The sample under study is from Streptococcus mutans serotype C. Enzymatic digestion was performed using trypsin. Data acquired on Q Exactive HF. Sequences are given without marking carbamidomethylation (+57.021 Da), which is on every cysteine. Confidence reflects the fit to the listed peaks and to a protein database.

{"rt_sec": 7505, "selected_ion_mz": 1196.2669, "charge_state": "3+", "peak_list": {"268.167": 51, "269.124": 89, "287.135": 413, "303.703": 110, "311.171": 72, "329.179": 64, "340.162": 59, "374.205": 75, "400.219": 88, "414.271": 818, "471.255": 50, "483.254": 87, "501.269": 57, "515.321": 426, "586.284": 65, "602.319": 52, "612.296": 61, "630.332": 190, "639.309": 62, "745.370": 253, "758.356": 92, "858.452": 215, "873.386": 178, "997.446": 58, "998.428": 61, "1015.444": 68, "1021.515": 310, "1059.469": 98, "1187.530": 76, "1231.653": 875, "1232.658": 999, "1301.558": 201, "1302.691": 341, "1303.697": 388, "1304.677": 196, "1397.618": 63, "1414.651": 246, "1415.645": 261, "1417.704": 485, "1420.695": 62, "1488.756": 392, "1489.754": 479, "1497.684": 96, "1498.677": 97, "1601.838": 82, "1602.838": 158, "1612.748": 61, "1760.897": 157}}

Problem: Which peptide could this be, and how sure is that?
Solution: TGQLTEQDWQNITLAQGTLADAPIYIDDTPGIK, secure

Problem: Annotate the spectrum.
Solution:
- 1232.658: y11 isotope
- 1231.653: y11
- 414.271: y4
- 1417.704: y13
- 1489.754: y14 isotope
- 515.321: y5
- 287.135: b3
- 1488.756: y14
- 1303.697: y12 isotope
- 1302.691: y12
- 1021.515: y9
- 1415.645: b12 isotope
- 745.370: y7
- 1414.651: b12
- 858.452: y8
- 1301.558: b11
- 873.386: b8
- 1059.469: b9
- 1498.677: b13-NH3
- 1497.684: b13-H2O
- 758.356: b7
- 269.124: b3-H2O
- 400.219: b4
- 483.254: b5-H2O
- 1601.838: y15
- 1187.530: b10
- 374.205: int(PIY)
- 311.171: int(NIT-H2O)
- 329.179: int(NIT)
- 1397.618: b12-NH3
- 612.296: b6-H2O
- 501.269: b5
- 602.319: int(PIYID)
- 268.167: int(PGI)

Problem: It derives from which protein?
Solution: Replicative DNA helicase (dnaB, A0AAX1K1S2), residues 265 to 297.